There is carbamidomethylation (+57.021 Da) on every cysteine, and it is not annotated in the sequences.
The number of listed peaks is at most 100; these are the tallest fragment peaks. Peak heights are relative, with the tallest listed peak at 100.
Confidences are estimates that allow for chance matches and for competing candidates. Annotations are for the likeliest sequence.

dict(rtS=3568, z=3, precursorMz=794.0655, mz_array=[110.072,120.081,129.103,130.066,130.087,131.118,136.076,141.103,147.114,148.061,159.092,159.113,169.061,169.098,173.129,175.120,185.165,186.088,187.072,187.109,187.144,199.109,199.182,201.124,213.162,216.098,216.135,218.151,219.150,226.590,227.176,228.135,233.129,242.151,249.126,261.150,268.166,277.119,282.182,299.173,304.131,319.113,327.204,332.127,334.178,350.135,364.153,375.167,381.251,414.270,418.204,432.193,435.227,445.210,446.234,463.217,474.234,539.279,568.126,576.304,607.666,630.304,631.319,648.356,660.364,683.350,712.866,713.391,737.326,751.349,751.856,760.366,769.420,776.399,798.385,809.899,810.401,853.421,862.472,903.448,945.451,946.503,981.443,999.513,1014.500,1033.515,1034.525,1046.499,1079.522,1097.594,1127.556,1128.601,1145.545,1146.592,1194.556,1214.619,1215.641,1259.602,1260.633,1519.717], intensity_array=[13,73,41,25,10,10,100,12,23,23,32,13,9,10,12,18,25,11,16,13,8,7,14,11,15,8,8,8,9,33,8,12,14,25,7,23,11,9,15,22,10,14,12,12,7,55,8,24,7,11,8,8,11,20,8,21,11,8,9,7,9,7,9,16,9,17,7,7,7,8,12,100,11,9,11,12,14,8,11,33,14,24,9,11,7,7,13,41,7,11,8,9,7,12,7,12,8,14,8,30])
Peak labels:
y1	147.114
y2	218.151
y6	683.350
y7	798.385
y8	945.451
y9	1046.499
y10	1145.545
y11	1259.602
y11^2+	630.304
y13	1519.717
y13^2+	760.366
y14^2+	809.899
y15^2+	853.421
b2	187.072
b3	350.135
b4	463.217
b5	576.304
y1-18	129.103
y1-17	130.087
y2-17	201.124
y10-18	1127.556
y13-18^2+	751.349
y13-17^2+	751.856
b2-18	169.061
b3-18	332.127
b4-18	445.210
a4	435.227
int(VS-28)	159.113
int(VS-18)	169.098
int(IV-28)	185.165
int(VS)	187.109
int(LI-28)	199.182
int(IV)	213.162
int(LI)	227.176
int(TF)	249.126
int(GYL)	334.178
int(TFD)	364.153
int(PYN)	375.167
int(VPYN)	474.234
imm H	110.072
imm F	120.081
imm Y	136.076
y14^2+ M+1	810.401
What it could be: {"EGYLIVSVPYNVTFDHEQAAK": "high"}
Modified residues: none
Molecular formula: C109H162N26O34
Backbone bonds with an ion: 15 of 20
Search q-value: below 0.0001
Precursor neutral mass: 2379.175 Da
Stretches of unproven order: E1-G2, P9-Y10, H16-A19

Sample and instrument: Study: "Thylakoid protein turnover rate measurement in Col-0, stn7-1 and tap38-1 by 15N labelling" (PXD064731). The sample under study is from Arabidopsis thaliana. The sample: strain: Col-0; genotype: wild type; treatment: 15N metabolic labelling. Proteins were subjected to digestion with trypsin. The instrument in this experiment was Orbitrap Exploris 240; ions were fragmented by HCD.